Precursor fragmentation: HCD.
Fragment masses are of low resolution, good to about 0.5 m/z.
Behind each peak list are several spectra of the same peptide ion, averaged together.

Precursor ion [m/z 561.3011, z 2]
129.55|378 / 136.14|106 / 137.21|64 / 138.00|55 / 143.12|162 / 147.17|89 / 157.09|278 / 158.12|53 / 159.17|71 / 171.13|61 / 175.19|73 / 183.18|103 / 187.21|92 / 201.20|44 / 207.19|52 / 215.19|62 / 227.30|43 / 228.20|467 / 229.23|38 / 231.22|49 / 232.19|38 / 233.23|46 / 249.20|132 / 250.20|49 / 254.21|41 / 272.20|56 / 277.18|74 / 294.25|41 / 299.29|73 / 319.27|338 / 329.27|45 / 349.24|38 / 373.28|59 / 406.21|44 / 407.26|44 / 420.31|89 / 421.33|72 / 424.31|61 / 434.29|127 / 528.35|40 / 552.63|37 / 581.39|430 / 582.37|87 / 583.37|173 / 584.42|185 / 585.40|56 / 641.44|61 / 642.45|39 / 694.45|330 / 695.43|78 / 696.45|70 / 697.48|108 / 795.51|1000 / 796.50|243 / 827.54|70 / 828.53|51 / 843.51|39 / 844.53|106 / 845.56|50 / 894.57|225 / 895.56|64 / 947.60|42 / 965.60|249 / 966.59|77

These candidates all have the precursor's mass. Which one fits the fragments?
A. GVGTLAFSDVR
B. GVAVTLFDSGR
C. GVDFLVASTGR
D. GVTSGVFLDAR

Chosen: B (GVAVTLFDSGR).

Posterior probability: 0.99
Fragment assignments: 175.19 [y1], 232.19 [y2], 319.27 [y3], 434.29 [y4], 581.39 [y5], 694.45 [y6], 795.51 [y7], 894.57 [y8], 965.60 [y9], 157.09 [b2], 228.20 [b3], 215.19 [y2-17], 299.29 [a4], 582.37 [y5 M+1], 695.43 [y6 M+1], 796.50 [y7 M+1], 895.56 [y8 M+1], 966.59 [y9 M+1]